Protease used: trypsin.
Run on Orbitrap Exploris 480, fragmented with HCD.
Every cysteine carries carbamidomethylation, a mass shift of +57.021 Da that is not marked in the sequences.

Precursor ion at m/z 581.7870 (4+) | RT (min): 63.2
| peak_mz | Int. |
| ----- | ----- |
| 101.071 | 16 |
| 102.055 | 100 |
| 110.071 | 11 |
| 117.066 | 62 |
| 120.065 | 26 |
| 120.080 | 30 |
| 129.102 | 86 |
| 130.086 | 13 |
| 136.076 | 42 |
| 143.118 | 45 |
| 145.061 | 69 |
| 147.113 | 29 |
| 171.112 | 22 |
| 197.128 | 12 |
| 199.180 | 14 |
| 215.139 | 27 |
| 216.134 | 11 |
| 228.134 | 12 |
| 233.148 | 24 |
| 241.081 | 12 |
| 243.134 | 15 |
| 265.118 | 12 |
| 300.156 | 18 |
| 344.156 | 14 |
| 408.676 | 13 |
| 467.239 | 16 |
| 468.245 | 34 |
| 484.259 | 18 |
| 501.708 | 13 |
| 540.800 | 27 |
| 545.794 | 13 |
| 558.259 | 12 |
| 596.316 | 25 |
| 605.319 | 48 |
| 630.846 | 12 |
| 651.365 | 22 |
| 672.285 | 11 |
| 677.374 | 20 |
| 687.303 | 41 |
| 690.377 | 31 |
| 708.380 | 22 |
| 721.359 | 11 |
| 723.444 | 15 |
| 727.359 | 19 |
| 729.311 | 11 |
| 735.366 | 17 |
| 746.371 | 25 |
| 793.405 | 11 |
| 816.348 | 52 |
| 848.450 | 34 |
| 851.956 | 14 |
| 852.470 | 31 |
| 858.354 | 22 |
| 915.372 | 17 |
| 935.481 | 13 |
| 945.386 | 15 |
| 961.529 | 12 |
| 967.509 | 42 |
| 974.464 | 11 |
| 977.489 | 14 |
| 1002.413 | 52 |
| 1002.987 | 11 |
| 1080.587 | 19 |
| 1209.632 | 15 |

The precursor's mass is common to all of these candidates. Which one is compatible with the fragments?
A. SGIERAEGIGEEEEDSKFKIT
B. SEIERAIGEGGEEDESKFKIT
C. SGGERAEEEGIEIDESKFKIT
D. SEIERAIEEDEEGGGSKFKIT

Answer C: SGGERAEEEGIEIDESKFKIT. Matched b and y ions stand at 8 for A, 7 for B, 22 for C and 4 for D.

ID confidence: 99%
Identified fragments: {"102.06": "y1-H2O", "117.07": "a2", "120.07": "y1", "120.08": "imm F", "143.12": "internal GI-CO", "145.06": "b2", "171.11": "internal GI", "215.14": "y2-H2O", "216.13": "internal SK", "233.15": "y2", "243.13": "internal IE", "300.16": "internal EGI", "344.16": "b7++", "408.68": "b8++", "484.26": "y8++", "501.71": "b10++", "540.80": "y9++", "558.26": "b6", "596.32": "y10-H2O++", "605.32": "y10++", "687.30": "b7", "690.38": "y12++", "723.44": "y6", "727.36": "y19+++", "746.37": "y20+++", "816.35": "b8", "852.47": "y7", "945.39": "b9", "967.51": "y8", "1002.41": "b10", "1080.59": "y9", "1209.63": "y10"}